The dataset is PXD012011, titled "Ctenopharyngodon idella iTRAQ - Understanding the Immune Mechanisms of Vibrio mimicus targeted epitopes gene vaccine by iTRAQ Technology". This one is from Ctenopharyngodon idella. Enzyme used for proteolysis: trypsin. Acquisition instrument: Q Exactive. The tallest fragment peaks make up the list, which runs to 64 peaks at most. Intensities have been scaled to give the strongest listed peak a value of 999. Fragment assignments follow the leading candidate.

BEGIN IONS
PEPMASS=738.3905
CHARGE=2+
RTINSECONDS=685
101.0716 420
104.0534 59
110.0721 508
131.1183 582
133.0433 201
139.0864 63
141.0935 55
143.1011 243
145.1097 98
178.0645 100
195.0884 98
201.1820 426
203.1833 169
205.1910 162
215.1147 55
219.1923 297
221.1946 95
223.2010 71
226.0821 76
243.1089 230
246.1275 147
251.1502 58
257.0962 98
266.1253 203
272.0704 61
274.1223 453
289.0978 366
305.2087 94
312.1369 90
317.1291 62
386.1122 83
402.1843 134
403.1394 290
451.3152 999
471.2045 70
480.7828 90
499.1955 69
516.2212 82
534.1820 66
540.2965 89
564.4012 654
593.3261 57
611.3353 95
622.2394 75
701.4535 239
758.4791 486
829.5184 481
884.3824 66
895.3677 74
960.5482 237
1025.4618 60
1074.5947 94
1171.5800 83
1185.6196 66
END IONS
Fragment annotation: Imm-Q 101.0716; Imm-M 104.0534; Imm-H 110.0721; Imm-C(cam) 133.0433; int GH 195.0884; int QN-CO 215.1147; int QN 243.1089; a2 246.1275; int HL 251.1502; int AGH 266.1253; b2 274.1223; int C(cam)Q 289.0978; cleaved tag 305.2087; int NMA 317.1291; b3 402.1843; int C(cam)QN 403.1394; y1 451.3152; y6^2+ 480.7828; b4-NH3 499.1955; b4 516.2212; y2 564.4012; y8-NH3^2+ 593.3261; y3 701.4535; y4 758.4791; y5 829.5184; y6 960.5482; b9 1025.4618; y7 1074.5947; y8-NH3 1185.6196
Rank 1: LC(cam)QNMAGHLK(itraq8) (very strong)
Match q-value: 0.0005
Protein: Catalase (cat, B9VJF7)
Position in protein: 458-467